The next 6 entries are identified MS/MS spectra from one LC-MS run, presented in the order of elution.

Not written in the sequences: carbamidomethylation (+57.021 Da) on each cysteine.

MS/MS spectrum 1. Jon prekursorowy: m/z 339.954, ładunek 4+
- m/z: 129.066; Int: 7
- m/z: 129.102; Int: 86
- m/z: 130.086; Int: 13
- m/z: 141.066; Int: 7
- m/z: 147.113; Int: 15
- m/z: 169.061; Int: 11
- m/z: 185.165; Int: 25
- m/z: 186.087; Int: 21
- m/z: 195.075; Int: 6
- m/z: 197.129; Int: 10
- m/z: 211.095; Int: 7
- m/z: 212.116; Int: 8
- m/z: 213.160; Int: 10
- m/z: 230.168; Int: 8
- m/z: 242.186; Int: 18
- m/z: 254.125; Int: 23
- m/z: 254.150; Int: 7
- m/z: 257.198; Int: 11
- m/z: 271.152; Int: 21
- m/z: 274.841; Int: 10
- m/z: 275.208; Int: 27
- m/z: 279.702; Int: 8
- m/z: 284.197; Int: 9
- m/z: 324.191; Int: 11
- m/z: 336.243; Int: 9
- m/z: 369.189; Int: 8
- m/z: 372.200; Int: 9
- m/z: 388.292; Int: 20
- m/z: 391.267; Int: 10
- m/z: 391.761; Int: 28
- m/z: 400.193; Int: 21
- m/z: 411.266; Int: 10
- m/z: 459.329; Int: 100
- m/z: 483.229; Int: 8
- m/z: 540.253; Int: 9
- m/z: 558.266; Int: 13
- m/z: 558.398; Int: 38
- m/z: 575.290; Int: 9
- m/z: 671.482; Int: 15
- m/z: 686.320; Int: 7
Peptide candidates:
#1 NRETGQLVALKK - near certain
Protein: Cyclin-dependent kinase 3 (CDK3, Q00526) | Order taken from the database: N1-R2, T4-G5
Peak annotations:
- y4, 459.329
- y1-H2O, 129.102
- y5, 558.398
- y7-NH3++, 391.761
- y2, 275.208
- internal LV-CO, 185.165
- b2-NH3, 254.125
- internal GQ, 186.087
- b2, 271.152
- b3, 400.193
- y3, 388.292
- internal LK, 242.186
- y6, 671.482
- y1, 147.113
- y1-NH3, 130.086
- b5, 558.266
- y2-H2O, 257.198
- internal LV, 213.160
- y6++, 336.243
- internal LVA, 284.197
- a3, 372.200
- b5-H2O, 540.253
- y4++, 230.168
- b4-H2O, 483.229
- y5++, 279.702
- b6, 686.320

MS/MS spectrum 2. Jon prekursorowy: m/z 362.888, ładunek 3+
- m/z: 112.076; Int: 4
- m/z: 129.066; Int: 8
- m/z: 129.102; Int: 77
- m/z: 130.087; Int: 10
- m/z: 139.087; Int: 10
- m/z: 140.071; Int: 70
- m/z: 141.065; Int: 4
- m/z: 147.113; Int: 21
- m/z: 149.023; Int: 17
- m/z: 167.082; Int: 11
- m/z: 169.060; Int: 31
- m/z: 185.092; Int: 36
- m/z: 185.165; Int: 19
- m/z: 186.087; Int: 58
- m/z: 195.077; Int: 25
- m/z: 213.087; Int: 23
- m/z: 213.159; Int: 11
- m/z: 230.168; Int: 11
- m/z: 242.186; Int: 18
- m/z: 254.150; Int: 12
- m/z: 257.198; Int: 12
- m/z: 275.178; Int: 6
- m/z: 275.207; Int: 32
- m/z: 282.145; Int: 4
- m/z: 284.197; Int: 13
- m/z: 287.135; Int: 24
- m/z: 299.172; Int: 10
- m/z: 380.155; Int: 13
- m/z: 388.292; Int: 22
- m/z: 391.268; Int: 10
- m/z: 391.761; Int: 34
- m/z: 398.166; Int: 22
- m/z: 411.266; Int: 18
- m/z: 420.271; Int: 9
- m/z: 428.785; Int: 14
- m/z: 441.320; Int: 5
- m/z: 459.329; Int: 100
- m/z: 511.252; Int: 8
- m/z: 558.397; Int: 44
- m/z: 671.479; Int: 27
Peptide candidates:
#1 ETGQLVALKK - near certain
Protein: Cyclin-dependent kinase 3 (CDK3, Q00526) | Order taken from the database: E1-T2, G3-Q4
Peak annotations:
- y4, 459.329
- y1-H2O, 129.102
- internal GQ, 186.087
- y5, 558.397
- y7-NH3++, 391.761
- y2, 275.207
- y6, 671.479
- internal TGQ, 287.135
- b2-H2O, 213.087
- y3, 388.292
- b4-H2O, 398.166
- y1, 147.113
- internal LV-CO, 185.165
- internal LK, 242.186
- y8++, 428.785
- internal LVA, 284.197
- y2-H2O, 257.198
- y4++, 230.168
- internal LV, 213.159
- internal GQL, 299.172
- y1-NH3, 130.087
- y8-NH3++, 420.271
- b5-H2O, 511.252
- y4-H2O, 441.320

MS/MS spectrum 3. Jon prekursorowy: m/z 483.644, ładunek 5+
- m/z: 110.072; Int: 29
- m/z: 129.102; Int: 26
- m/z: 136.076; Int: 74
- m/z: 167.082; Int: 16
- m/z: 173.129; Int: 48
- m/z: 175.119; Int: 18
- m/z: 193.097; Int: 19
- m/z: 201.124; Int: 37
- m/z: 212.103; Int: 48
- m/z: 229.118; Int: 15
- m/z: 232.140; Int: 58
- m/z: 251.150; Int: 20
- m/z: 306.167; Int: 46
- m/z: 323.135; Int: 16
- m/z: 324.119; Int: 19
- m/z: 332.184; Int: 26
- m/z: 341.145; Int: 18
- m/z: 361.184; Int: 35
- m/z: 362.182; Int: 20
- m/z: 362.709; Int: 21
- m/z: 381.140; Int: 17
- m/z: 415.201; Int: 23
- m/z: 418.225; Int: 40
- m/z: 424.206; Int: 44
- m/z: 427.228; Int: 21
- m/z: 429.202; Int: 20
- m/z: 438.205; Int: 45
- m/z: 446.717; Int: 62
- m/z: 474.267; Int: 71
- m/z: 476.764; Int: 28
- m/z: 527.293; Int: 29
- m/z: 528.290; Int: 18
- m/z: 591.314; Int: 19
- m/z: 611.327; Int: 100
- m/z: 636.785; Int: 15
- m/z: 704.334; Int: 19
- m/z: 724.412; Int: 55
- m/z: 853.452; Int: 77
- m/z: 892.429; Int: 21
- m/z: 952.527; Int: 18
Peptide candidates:
#1 RKGEGYSNPNEGATVEIHLEGR with an M+1 precursor - very likely
Protein: Peptidyl-prolyl cis-trans isomerase FKBP5 (FKBP5, Q13451) | Order taken from the database: R1-G3, E4-G5, Y6-N8, P9-E11, G12-A13
Peak annotations:
- y5, 611.327
- y7, 853.452
- Y immonium, 136.076
- y4, 474.267
- b8++, 446.717
- y2, 232.140
- y6, 724.412
- internal TV-CO, 173.129
- internal NP, 212.103
- y5++, 306.167
- b8-NH3++, 438.205
- y7-H2O++, 418.225
- internal TV, 201.124
- y3, 361.184
- H immonium, 110.072
- y9++, 527.293
- y8++, 476.764
- y19^5, 415.201
- y7++, 427.228
- y6++, 362.709
- b8, 892.429
- internal IH, 251.150
- y11++, 591.314
- internal PNE, 341.145
- y8, 952.527
- b5, 528.290
- y1, 175.119
- internal PNE-H2O, 323.135
- internal VE, 229.118
- b12-NH3++, 636.785

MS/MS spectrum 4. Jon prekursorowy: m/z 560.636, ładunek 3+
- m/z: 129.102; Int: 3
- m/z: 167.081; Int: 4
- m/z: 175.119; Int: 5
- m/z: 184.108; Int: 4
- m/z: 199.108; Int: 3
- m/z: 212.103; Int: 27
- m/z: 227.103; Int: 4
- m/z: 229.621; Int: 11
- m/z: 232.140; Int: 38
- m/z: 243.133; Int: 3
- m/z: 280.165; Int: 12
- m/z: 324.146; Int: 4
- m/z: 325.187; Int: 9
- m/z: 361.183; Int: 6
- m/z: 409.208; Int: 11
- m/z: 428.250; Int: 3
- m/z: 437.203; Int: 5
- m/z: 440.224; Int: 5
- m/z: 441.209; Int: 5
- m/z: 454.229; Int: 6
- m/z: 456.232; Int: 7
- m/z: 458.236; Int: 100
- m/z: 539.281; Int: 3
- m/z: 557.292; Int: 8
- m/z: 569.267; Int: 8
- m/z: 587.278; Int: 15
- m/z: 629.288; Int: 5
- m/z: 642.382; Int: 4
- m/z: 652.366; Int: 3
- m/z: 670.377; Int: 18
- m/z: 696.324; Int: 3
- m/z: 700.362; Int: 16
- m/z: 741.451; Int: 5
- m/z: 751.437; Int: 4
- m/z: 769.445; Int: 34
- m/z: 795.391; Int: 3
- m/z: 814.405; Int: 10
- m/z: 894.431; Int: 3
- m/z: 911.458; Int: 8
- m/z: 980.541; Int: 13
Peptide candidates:
#1 KGLEEIVPNLEPEGR - near certain
Protein: Cyclin-dependent kinase 3 (CDK3, Q00526) | Order taken from the database: K1-E4
Peak annotations:
- y4, 458.236
- y2, 232.140
- b7, 769.445
- internal PN, 212.103
- b6, 670.377
- y6, 700.362
- y5, 587.278
- b9, 980.541
- y4++, 229.621
- y7, 814.405
- internal PNL, 325.187
- b5, 557.292
- y5-H2O, 569.267
- y8, 911.458
- y8++, 456.232
- y3, 361.183
- internal PNLE, 454.229
- y4-H2O, 440.224
- y4-NH3, 441.209
- y1, 175.119
- a7, 741.451
- internal EP, 227.103
- a6, 642.382
- b7-H2O, 751.437
- internal PN-CO, 184.108
- internal LE, 243.133
- b6-H2O, 652.366
- y8-NH3, 894.431
- internal EP-CO, 199.108
- b5-H2O, 539.281
- b4, 428.250

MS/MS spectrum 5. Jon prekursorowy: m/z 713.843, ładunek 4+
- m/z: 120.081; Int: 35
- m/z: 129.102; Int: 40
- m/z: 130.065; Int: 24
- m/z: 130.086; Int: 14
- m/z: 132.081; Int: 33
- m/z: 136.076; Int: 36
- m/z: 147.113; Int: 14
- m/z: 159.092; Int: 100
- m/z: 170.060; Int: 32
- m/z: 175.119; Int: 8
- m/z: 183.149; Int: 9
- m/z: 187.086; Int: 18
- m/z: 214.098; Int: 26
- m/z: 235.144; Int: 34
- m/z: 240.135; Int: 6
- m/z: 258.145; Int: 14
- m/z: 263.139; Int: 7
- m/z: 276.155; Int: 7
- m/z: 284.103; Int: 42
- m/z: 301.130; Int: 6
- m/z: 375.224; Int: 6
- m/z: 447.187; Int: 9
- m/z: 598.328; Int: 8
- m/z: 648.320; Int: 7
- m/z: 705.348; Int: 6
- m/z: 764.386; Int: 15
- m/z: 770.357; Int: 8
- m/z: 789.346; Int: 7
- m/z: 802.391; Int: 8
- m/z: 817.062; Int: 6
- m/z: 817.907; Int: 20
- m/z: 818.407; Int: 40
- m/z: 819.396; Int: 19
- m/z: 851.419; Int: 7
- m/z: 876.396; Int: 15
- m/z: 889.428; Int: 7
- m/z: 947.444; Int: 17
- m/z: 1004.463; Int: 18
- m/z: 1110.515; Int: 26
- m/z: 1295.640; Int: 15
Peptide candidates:
#1 WNFDFQNHKPLEGKYEWQEVEK with an M+1 precursor - very likely
Protein: Cyclin-dependent kinase inhibitor 1B (CDKN1B, P46527) | Order taken from the database: W1-N2, F3-K9, P10-E12, G13-K14, W17-E19
Peak annotations:
- W immonium, 159.092
- b2-NH3, 284.103
- y6, 818.407
- y1-H2O, 129.102
- Y immonium, 136.076
- F immonium, 120.081
- y8, 1110.515
- y13++, 817.907
- y7, 947.444
- y10, 1295.640
- y1, 147.113
- y2-H2O, 258.145
- y1-NH3, 130.086
- b12-NH3++, 770.357
- y2, 276.155
- y10++, 648.320
- b2, 301.130
- b11-H2O++, 705.348
- y3, 375.224

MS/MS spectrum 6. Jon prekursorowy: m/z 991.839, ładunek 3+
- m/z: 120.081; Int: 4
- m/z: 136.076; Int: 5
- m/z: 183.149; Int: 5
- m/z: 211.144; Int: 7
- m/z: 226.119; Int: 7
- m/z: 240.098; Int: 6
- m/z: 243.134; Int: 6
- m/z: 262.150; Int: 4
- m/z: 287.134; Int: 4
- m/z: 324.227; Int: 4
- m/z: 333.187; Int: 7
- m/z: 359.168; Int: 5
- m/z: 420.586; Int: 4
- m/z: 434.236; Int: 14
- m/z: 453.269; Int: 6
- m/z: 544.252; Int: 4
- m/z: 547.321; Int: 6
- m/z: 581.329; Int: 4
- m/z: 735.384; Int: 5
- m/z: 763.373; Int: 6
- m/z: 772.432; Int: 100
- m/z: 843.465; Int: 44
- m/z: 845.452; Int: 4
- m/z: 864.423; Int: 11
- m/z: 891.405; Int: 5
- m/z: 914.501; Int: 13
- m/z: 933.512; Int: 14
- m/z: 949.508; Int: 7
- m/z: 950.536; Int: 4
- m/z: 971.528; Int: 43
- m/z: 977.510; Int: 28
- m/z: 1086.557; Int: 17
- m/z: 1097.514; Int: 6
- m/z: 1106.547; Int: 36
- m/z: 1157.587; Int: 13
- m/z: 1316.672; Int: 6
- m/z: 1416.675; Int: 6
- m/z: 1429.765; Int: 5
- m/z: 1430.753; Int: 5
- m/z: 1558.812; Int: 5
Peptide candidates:
#1 RSDYQLTIEPLLEQEADGAAPQLTASR with an M+1 precursor - very likely
Protein: DNA replication factor Cdt1 (CDT1, Q9H211) | Order taken from the database: R1-D3, Y4-L6, P10-L11, Q14-E15, P21-Q22, S26-R27
Peak annotations:
- y7, 772.432
- y8, 843.465
- y10, 971.528
- b9, 1106.547
- b8, 977.510
- y11, 1086.557
- y4, 434.236
- y12, 1157.587
- y9, 914.501
- b7, 864.423
- a8, 949.508
- y3, 333.187
- internal PQ, 226.119
- internal PL, 211.144
- b6, 763.373
- internal IEPL, 453.269
- b11, 1316.672
- internal IE, 243.134
- y5, 547.321
- b13, 1558.812
- internal PL-CO, 183.149
- b3, 359.168
- Y immonium, 136.076
- b12, 1429.765
- internal PLL, 324.227
- y2, 262.150
- internal PLLEQ, 581.329

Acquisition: Sample from Homo sapiens. The digestion used trypsin. The peptide ions were fragmented by HCD.